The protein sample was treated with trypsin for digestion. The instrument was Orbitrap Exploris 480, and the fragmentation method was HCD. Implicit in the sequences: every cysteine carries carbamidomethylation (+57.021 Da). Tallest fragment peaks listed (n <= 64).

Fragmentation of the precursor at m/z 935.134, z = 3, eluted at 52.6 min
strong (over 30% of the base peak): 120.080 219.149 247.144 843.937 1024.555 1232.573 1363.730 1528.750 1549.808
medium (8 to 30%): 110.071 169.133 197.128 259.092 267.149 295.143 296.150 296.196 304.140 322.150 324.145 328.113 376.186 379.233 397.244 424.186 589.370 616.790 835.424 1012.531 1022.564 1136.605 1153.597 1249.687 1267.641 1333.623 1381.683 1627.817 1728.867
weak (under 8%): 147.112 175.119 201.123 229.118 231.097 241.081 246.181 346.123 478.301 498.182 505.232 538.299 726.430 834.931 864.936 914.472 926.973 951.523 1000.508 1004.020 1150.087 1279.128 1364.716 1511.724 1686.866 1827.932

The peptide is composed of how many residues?
Residue count: 25.

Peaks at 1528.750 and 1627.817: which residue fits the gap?
Observed difference: 99.067. Matching residue: valine (V). Residue mass: 99.068.

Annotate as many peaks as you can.
110.07 (Imm-H), 120.08 (Imm-F), 147.11 (y1), 169.13 (internal PV-28), 197.13 (internal PV), 201.12 (internal VT), 219.15 (a2), 229.12 (internal VE), 231.10 (internal EE-28), 241.08 (internal EE-18), 246.18 (y2), 247.14 (b2), 259.09 (internal EE), 296.20 (internal PVV), 328.11 (internal EES-18), 346.12 (internal EES), 376.19 (b3), 397.24 (internal TPVV), 505.23 (b4), 589.37 (y5), 726.43 (y6), 864.94 (y15^2), 914.47 (y16^2), 1004.02 (y18-17^2), 1012.53 (y18^2), 1024.56 (y9), 1150.09 (y21^2), 1153.60 (y10), 1267.64 (y11), 1279.13 (y23^2), 1381.68 (y12), 1511.72 (y13-17), 1528.75 (y13), 1627.82 (y14), 1728.87 (y15), 1827.93 (y16)

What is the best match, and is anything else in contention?
1) FVEESSTPVVTVFNNEPSNHPFVVK, probability 99%

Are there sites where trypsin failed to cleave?
None were missed.

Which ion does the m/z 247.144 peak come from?
At m/z 247.144 the ion is b2, which denotes the first 2 residues (FV), charge 1+.